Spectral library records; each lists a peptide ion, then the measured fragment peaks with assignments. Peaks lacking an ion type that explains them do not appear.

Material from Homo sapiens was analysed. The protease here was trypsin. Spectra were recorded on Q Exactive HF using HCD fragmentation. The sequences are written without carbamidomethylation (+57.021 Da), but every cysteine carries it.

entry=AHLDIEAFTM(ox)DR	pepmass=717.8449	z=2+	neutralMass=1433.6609
110.072=13 = immonium H
120.082=6 = immonium F
175.119=18 = y(1)
181.109=16 = a(2)
209.104=100 = b(2)
223.156=3 = int. HL-CO
251.149=6 = int. HL
304.178=4 = b(3)-H2O
322.189=26 = b(3)
366.179=3 = int. HLD
437.216=21 = b(4)
522.303=4 = a(5)
550.297=7 = b(5)
621.305=3 = y(5)-CH4SO
650.323=5 = y(11)-CH4SO^2
679.341=5 = b(6)
682.319=10 = y(11)^2
685.306=5 = y(5)
685.843=5 = parent-CH4SO^2
686.349=5 = parent-CH4SO^2+i
692.336=10 = y(6)-CH4SO
756.342=9 = y(6)
821.385=14 = y(7)-CH4SO
885.387=13 = y(7)
934.466=13 = y(8)-CH4SO
998.473=8 = y(8)
1049.498=26 = y(9)-CH4SO
1113.497=20 = y(9)
1226.590=22 = y(10)
Confidence in the match: 99%

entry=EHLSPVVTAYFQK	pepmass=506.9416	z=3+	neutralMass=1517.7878
110.072=33 = immonium H
120.082=75 = immonium F
129.103=35 = y(1)-H2O
130.086=22 = y(1)-NH3
136.076=53 = immonium Y
147.113=27 = y(1)
169.135=23 = int. PV-CO
173.130=15 = int. LS-CO
183.114=16 = int. LS-H2O
197.130=20 = int. PV
201.125=100 = int. LS
249.098=16 = b(2)-H2O
257.163=12 = y(2)-H2O
258.150=19 = y(2)-NH3
267.105=21 = b(2)
275.173=12 = y(2)
362.184=12 = b(3)-H2O
380.200=24 = b(3)
422.243=31 = y(3)
449.219=34 = b(4)-H2O
467.227=46 = b(4)
546.280=16 = b(5)-H2O
561.304=12 = y(10)-H2O^2
564.284=19 = b(5)
570.300=12 = y(10)^2
585.307=36 = y(4)
645.352=17 = b(6)-H2O
656.353=29 = y(5)
663.353=47 = b(6)
757.393=48 = y(6)
762.435=12 = b(7)
856.463=14 = y(7)
Confidence in the match: 99%